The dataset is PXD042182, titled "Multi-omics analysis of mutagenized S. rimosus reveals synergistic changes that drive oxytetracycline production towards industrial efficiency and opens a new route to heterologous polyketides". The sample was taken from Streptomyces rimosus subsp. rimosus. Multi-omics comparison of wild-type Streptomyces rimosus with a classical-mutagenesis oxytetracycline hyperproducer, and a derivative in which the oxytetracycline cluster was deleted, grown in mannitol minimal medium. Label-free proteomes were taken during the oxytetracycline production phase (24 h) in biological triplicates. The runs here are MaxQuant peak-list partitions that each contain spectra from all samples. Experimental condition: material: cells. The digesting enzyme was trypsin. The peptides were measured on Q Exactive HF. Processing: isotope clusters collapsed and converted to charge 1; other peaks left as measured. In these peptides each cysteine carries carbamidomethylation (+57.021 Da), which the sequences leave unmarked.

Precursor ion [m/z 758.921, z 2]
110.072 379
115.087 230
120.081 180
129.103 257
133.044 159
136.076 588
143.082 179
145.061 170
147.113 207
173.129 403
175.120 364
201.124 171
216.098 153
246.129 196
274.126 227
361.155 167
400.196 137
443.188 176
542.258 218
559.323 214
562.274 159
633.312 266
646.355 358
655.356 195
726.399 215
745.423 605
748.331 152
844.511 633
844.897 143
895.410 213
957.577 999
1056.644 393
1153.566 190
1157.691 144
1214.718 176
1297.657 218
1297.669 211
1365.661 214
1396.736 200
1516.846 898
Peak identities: 145.061 (b2), 175.120 (y1), 216.098 (b3), 443.188 (b6-H2O), 542.258 (b7-H2O), 559.323 (y5), 646.355 (y6), 745.423 (y7), 957.577 (y9), 1056.644 (y10), 1157.691 (y11), 1214.718 (y12), 1516.846 (parent)
Call: SGASGTVLVVSGDLVR, near certain
Mods: none | Molecular formula: C64H113N19O23 | Source protein: 3-oxoacyl-(Acyl carrier protein) synthase III (SRIMR7_36935, A0ABY3ZE49) | Protein positions: 129-144 | Protein's organism: Streptomyces rimosus | Observed mass: 1515.827 Da | Order taken from the database: S1-G2, L8-V9, G12-V15